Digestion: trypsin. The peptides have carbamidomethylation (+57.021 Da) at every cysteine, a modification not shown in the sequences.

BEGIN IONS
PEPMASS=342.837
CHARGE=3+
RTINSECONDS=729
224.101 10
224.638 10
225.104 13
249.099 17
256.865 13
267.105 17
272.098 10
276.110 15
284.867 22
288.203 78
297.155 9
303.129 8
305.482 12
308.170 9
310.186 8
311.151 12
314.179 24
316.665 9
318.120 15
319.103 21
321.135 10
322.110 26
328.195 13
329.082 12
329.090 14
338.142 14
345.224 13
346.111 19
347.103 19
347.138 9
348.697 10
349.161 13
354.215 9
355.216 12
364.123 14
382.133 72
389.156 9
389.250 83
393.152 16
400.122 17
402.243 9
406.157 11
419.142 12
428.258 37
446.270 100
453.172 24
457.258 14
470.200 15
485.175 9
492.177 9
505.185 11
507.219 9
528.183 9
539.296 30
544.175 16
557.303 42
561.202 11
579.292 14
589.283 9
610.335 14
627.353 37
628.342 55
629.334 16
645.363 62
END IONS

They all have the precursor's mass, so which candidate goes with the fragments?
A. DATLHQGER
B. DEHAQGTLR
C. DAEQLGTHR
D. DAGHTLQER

Choice B, DEHAQGTLR.

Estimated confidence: confident, 99%
Ions assigned: 288.20 = y2, 314.18 = y6-H2O 2+, 338.14 = int. EHA, 364.12 = b3-H2O, 382.13 = b3, 389.25 = y3, 428.26 = y4-H2O, 446.27 = y4, 453.17 = b4, 557.30 = y5-NH3, 627.35 = y6-H2O, 628.34 = y6-NH3, 645.36 = y6